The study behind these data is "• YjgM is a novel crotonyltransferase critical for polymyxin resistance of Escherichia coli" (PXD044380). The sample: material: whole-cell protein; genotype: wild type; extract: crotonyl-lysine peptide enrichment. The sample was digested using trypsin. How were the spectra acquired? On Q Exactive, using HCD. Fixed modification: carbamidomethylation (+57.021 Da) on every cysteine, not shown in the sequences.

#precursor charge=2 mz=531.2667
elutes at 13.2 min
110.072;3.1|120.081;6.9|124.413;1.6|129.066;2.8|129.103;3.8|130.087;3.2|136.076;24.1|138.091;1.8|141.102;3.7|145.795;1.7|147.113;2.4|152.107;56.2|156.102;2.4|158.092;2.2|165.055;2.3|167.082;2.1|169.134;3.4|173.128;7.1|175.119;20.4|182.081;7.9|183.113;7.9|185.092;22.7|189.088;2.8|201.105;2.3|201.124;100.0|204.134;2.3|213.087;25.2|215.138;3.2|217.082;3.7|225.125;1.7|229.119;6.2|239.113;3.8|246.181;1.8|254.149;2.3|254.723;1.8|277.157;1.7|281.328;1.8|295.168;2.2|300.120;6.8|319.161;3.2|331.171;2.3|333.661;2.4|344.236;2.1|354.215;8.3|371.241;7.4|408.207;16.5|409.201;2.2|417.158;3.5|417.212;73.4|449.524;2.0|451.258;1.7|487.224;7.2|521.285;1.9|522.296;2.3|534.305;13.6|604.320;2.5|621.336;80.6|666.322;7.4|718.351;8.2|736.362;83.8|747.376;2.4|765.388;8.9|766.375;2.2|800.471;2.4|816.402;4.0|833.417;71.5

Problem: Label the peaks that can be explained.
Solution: 175.119 y1; 371.241 y2; 534.305 y3; 621.336 y4; 736.362 y5; 833.417 y6; 417.212 y6^2+; 229.119 b2; 158.092 y1-NH3; 354.215 y2-NH3; 718.351 y5-H2O; 408.207 y6-H2O^2+; 201.124 a2; 185.092 int PD-CO; 213.087 int PD; 300.120 int PDS; 136.076 immonium Y

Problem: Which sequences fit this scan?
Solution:
1) DLPDSYK[Crotonyl]R	secure

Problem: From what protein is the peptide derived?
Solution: GTPase Der (der, P0A6P6), residues 429 to 436.

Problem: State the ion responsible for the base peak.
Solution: The signal at m/z 201.124 is annotated a2: the first 2 residues (DL), charge 1+, minus CO.

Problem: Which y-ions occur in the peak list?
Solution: y1, y2, y3, y4, y5 and y6.

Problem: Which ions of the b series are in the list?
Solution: b2.